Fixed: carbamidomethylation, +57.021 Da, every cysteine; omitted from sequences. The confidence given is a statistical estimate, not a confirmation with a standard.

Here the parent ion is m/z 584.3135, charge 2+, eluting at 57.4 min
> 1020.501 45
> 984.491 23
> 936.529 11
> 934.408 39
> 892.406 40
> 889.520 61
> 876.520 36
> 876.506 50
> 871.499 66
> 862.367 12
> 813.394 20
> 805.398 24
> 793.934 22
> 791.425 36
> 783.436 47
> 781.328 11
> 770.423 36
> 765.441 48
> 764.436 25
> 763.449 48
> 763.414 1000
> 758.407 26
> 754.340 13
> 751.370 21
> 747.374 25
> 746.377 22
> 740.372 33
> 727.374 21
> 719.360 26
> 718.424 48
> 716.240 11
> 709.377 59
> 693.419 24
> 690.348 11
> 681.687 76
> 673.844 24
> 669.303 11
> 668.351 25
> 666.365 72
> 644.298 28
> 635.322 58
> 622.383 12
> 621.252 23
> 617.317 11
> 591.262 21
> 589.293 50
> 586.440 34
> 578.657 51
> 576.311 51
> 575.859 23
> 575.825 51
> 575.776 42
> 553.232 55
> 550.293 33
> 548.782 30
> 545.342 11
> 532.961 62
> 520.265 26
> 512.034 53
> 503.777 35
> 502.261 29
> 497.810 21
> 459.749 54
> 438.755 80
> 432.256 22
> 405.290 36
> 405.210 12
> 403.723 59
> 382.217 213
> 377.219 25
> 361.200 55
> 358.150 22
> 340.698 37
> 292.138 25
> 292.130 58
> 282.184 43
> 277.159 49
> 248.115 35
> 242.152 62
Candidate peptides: {"AGYLPPFFQK": "probable, 90%"}
Calculated monoisotopic mass: 1166.6124 Da; Matched intensity: 40%; Backbone bonds with an ion: 4 of 9; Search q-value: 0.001; Order not fixed by the main ion series: A1-Y3, P6-F7, F8-K10
Peak identities:
292.13: b3
377.22: a4
382.22: y6^2
405.21: b4
438.76: y7^2
502.26: b5
666.37: y5
746.38: b7
763.41: y6
876.51: y7

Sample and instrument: Proteolysis was carried out with trypsin. MS used: timsTOF Pro.